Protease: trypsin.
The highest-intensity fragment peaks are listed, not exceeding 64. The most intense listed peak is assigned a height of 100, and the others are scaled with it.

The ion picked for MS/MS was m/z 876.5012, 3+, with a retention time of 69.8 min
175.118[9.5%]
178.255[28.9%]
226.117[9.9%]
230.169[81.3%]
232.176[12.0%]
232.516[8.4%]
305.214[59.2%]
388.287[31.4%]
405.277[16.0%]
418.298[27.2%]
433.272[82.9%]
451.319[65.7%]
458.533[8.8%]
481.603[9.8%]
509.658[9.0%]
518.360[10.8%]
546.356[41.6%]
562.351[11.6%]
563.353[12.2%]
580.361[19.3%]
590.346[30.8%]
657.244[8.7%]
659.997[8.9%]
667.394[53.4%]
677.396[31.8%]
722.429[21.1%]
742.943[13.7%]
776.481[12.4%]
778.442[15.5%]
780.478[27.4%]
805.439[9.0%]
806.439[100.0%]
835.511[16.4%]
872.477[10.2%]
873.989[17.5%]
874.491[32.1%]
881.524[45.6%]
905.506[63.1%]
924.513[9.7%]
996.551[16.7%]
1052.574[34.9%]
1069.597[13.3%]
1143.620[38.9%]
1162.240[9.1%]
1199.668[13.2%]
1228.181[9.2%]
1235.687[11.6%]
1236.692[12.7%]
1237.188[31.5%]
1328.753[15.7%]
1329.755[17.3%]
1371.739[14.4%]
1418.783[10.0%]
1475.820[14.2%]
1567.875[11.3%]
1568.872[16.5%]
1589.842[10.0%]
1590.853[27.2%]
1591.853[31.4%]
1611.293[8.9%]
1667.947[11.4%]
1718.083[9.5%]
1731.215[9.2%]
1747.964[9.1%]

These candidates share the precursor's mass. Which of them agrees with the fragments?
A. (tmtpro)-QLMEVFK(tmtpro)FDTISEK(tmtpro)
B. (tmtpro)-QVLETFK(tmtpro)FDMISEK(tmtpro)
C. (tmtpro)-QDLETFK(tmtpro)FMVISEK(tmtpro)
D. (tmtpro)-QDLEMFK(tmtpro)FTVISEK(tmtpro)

Answer: A

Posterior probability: 99%
Explained peaks:
mz,ion
305.214,cleaved tag
405.277,a1
433.272,b1
451.319,y1
518.360,a2
546.356,b2
562.351,y2-H2O
580.361,y2
667.394,y3
677.396,b3
742.943,b7^2
778.442,a4
780.478,y4
806.439,b4
873.989,b9^2
874.491,b9^2 iso1
881.524,y5
905.506,b5
924.513,b10^2
996.551,y6
1052.574,b6
1143.620,y7